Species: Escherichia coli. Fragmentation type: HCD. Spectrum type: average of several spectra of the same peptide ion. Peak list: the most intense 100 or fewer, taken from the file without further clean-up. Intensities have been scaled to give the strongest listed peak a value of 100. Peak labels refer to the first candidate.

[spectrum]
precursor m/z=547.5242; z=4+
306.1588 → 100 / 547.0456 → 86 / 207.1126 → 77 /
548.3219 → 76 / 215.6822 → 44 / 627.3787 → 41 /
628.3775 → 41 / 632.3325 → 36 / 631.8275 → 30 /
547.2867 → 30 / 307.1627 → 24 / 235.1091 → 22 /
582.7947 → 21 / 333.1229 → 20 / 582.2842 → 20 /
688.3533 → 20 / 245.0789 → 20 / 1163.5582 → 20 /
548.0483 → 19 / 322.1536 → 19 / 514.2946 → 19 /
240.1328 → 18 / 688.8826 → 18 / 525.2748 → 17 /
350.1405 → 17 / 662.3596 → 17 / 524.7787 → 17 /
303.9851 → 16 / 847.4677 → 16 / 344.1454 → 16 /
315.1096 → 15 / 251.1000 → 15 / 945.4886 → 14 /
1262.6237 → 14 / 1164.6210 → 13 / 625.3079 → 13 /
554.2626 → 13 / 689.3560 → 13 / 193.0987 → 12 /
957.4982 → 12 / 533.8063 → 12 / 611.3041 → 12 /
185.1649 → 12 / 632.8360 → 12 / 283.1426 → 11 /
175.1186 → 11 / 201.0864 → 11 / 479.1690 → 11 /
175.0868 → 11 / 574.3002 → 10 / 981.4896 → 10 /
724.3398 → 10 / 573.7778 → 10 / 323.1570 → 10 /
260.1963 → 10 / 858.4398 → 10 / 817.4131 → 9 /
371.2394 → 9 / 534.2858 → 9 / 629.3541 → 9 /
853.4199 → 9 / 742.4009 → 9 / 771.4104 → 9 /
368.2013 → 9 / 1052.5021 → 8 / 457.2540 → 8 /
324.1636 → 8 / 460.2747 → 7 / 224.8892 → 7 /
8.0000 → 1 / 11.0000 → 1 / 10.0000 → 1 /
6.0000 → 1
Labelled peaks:
- y1, 175.1186
- a2, 207.1126
- b2, 235.1091
- y2, 306.1588
- y2+i, 307.1627
- internal DEV, 344.1454
- internal SFDE, 479.1690
- y9^2, 524.7787
- y9^2+i, 525.2748
- y4, 534.2858
- y10-NH3^2, 573.7778
- y10^2, 582.2842
- y10^2+i, 582.7947
- y11^2, 631.8275
- y11^2+i, 632.3325
- y11^2+2i, 632.8360
- y5, 662.3596
- y12^2, 688.3533
- y7, 847.4677
- y10, 1163.5582
- y11, 1262.6237
Proposed sequence: AYSFDEVIVDSNGKKLDMR
Match probability: 0.99
Elemental formula: C95H151N25O32S; Theoretical neutral mass: 2186.0678 Da; Share of listed intensity explained: 38%; Bond coverage: 10 of 18; Order not shown by the fragments: A1-Y2, S3-V7, S11-N12, G13-K14, L16-D17